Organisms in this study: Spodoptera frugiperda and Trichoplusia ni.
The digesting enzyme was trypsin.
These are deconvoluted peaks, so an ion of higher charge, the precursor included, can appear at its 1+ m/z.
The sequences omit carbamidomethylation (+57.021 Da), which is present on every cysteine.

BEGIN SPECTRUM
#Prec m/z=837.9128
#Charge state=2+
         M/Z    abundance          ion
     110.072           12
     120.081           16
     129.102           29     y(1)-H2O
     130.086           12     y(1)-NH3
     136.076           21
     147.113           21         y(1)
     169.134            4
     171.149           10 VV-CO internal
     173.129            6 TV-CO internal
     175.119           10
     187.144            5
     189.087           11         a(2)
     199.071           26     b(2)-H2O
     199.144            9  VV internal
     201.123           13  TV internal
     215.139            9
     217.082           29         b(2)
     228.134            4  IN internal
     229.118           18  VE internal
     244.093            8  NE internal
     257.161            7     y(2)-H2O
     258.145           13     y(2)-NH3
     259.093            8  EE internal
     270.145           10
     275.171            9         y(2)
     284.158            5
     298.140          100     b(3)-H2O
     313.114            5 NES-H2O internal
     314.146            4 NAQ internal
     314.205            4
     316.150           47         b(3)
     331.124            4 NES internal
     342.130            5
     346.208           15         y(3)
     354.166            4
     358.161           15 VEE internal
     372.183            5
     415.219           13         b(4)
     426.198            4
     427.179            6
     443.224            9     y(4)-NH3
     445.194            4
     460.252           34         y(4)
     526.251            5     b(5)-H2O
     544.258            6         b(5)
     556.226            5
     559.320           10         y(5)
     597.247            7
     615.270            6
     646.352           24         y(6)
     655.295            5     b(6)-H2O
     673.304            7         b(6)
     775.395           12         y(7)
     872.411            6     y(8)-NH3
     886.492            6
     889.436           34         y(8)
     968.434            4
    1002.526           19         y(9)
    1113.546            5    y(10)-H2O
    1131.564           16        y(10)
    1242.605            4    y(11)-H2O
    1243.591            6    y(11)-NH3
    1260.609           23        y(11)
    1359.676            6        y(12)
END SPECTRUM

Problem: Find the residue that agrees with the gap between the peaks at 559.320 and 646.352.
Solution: The peaks are 87.032 apart, matching serine (S) with residue mass 87.032.

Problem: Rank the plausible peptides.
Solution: DTVVEEINESVNAQK (confidence 99%)

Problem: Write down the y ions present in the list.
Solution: y1, y2, y3, y4, y5, y6, y7, y8, y9, y10, y11 and y12.

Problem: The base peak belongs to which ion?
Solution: The signal at m/z 298.140 corresponds to b(3)-H2O, namely the first 3 residues (DTV), charge 1+ after loss of water.